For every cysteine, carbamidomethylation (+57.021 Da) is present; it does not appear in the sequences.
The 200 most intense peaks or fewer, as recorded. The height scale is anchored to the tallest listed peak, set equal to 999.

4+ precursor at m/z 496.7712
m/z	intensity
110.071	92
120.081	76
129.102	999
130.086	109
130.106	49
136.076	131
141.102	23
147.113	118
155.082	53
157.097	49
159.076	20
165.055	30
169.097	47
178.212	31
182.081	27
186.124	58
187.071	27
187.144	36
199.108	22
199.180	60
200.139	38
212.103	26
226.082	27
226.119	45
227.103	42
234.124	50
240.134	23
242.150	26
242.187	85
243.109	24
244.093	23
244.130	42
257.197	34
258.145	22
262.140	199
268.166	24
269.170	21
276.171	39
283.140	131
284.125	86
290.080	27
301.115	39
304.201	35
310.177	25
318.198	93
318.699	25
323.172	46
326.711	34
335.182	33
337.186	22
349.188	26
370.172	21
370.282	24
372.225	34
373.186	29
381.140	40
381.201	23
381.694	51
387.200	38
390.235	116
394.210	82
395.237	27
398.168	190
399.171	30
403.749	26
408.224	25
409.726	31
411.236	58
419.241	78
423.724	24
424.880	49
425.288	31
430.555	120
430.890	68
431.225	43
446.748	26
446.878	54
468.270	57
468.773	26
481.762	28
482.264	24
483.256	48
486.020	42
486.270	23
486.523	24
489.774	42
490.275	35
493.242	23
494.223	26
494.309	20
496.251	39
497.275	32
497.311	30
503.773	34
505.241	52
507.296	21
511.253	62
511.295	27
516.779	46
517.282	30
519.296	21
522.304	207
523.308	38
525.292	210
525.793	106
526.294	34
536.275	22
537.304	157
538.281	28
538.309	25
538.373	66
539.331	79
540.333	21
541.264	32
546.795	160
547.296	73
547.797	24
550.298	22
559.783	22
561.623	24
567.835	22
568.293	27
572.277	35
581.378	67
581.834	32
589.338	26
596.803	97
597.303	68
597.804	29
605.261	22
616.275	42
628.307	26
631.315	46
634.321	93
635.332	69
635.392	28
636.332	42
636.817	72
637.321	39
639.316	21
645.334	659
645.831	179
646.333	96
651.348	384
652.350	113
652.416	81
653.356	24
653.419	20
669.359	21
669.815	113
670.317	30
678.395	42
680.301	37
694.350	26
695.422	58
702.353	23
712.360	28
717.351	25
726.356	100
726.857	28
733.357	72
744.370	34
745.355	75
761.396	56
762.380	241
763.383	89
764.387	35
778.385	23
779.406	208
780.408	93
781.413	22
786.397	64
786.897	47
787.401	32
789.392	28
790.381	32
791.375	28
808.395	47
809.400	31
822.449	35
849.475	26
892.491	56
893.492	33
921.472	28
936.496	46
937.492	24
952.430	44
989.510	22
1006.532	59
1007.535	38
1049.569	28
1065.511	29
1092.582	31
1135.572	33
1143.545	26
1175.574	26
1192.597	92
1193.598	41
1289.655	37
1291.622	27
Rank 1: (+42.01)-LKKPAN(+0.98)PGENIQNFKDK 75%; else (+42.01)-LKKPANPGENIQNFKDK selected as M+1 15%
Interpreted peaks (best match):
  147.113 y1
  262.140 y2
  390.235 y3
  537.304 y4
  651.348 y5
  779.406 y6
  892.491 y7
  446.748 y7^2
  1006.532 y8
  503.773 y8^2
  1135.572 y9
  568.293 y9^2
  1192.597 y10
  596.803 y10^2
  1289.655 y11
  645.334 y11^2
  430.555 y11^3
  546.795 b10^2
  483.256 b13^3
  129.102 y1-18
  130.086 y1-17
  244.130 y2-18
  372.225 y3-18
  519.296 y4-18
  634.321 y5-17
  761.396 y6-18
  762.380 y6-17
  381.201 y6-18^2
  381.694 y6-17^2
  989.510 y8-17
  559.783 y9-17^2
  1175.574 y10-17
  636.817 y11-17^2
  538.281 b10-17^2
  141.102 int(PA-28)
  155.082 int(PG)
  159.076 int(AN(+0.98)-28)
  169.097 int(PA)
  187.071 int(AN(+0.98))
  226.082 int(EN-18)
  242.150 int(IQ)
  243.109 int(QN)
  244.093 int(EN)
  257.197 int(KK)
  276.171 int(FK)
  284.125 int(PAN(+0.98))
  301.115 int(GEN)
  398.168 int(PGEN)
  425.288 int(KKPA)
  505.241 int(NFKD)
  511.253 int(PGENI)
  639.316 int(PGENIQ)
  120.081 imm F
  130.106 y1-18 iso1
  399.171 int(PGEN) iso1
  430.890 y11^3 iso1
  431.225 y11^3 iso2
  538.309 y4 iso1
  547.296 b10^2 iso1
  547.797 b10^2 iso2
  597.303 y10^2 iso1
  597.804 y10^2 iso2
  635.332 y5-17 iso1
  636.332 y5-17 iso2
  637.321 y11-17^2 iso1
  645.831 y11^2 iso1
  646.333 y11^2 iso2
  652.350 y5 iso1
  653.356 y5 iso2
  763.383 y6-17 iso1
  764.387 y6-17 iso2
  780.408 y6 iso1
  781.413 y6 iso2
  893.492 y7 iso1
  1007.535 y8 iso1
  1193.598 y10 iso1

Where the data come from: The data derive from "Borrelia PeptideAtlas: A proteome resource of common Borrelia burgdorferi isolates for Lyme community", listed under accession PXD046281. The sample comes from Borreliella burgdorferi. Sample conditions: run type: fraction series; strain: B31-5A4; extract: total proteome, high pH reversed-phase fractionation; fraction: fraction 1.